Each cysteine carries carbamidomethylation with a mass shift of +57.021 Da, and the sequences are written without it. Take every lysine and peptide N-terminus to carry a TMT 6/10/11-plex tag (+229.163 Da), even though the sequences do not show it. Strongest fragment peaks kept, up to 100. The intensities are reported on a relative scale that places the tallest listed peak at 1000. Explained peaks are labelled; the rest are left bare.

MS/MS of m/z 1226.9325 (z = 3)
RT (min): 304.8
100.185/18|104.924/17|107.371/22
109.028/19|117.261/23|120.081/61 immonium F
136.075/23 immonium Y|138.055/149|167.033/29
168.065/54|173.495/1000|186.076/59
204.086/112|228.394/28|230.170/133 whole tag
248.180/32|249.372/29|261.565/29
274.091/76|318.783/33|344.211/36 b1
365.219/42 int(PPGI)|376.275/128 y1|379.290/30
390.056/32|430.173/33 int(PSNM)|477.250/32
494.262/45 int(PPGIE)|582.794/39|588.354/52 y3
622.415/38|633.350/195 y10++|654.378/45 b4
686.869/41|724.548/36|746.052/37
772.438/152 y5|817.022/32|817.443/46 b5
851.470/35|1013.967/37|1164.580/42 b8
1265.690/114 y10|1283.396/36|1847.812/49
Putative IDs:
- NPVNYFAEVEQMAFDPSNMPPGIEPSPDK (prob. 0.90)
Explained intensity: 34%

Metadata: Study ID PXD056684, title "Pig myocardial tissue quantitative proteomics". Species of origin: Sus scrofa domesticus. Experimental condition: strain: Large White; material: myocardial tissue. Proteins were subjected to digestion with trypsin. Acquisition: HCD on Orbitrap Fusion.